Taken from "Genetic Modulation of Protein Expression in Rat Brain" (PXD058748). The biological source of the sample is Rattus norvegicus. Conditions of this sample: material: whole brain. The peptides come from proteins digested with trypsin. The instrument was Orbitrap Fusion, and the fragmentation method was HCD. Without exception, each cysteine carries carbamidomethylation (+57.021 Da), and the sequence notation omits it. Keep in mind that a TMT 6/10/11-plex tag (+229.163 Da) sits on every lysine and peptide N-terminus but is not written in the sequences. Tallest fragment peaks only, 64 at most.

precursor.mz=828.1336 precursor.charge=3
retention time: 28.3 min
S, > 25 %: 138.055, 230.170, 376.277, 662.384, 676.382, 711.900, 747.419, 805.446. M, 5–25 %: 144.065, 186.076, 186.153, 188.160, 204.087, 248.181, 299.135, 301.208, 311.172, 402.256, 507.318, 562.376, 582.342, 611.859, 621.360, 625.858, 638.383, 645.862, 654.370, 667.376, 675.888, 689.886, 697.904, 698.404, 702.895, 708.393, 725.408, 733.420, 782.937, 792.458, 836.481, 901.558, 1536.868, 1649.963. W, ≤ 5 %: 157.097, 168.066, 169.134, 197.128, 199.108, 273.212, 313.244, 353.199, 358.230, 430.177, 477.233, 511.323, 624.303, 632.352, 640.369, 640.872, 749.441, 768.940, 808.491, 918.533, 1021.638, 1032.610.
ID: ATPRPTPVNSTAAALPSNMK, very strong, 99%
Modifications: only the fixed ones
Chemical formula: C102[13C]8H186N28[15N]2O32S
Theoretical neutral mass: 2481.3779 Da
Error: +0.4 ppm
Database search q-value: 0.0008
Precursor neutral mass: 2481.379 Da
Order not fixed by the main ion series: P3-N9
Peak identities: intact tag (230.17), y5+ (805.45), b12++ (711.90), b13++ (747.42), y1+ (376.28), b11++ (676.38), b11-H2O++ (667.38), y4+ (708.39), y2+ (507.32), b14++ (782.94), b10++ (625.86), b2+ (402.26), b9++ (582.34), b4-NH3+ (638.38), PSN internal (299.14), y3+ (621.36), b6-NH3+ (836.48), b12-H2O++ (702.90), PVN internal (311.17), b1+ (301.21), PV-CO internal (169.13), b8-NH3+ (1032.61), a1+ (273.21), TP internal (199.11), PSNM internal (430.18), y6+ (918.53), PV internal (197.13)